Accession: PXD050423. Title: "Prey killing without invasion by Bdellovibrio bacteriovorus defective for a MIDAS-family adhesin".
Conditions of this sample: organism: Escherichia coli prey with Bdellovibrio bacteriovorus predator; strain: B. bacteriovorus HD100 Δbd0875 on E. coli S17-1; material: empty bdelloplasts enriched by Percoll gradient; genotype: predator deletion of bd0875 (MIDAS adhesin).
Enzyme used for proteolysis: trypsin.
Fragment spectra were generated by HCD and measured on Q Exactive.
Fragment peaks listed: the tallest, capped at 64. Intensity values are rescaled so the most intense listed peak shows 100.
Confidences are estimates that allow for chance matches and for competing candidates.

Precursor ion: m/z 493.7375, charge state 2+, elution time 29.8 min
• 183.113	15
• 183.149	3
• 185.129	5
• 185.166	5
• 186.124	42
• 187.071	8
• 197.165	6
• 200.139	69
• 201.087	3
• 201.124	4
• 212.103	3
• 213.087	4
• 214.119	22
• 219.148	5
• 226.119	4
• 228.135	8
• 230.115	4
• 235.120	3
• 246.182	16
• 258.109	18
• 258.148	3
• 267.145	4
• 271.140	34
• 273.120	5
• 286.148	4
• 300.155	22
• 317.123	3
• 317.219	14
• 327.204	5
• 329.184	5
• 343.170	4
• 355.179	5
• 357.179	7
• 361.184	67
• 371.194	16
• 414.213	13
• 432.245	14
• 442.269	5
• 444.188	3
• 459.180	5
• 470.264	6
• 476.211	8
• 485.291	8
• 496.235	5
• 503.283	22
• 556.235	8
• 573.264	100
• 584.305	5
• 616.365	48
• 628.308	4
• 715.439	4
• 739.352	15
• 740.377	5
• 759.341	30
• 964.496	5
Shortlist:
* NLWPDADR, strong, 95%
Formula: C43H63N13O14
Calculated monoisotopic mass: 985.4617 Da
Precursor mass error: -1.3 ppm
Intensity explained: 43%
Bonds covered: 4 of 7
Identified fragments:
187.071: internal DA
200.139: a2
213.087: internal PD
228.135: b2
273.120: y2-NH3
343.170: y3-H2O
361.184: y3
414.213: b3
459.180: y4-NH3
476.211: y4
556.235: y5-NH3
573.264: y5
759.341: y6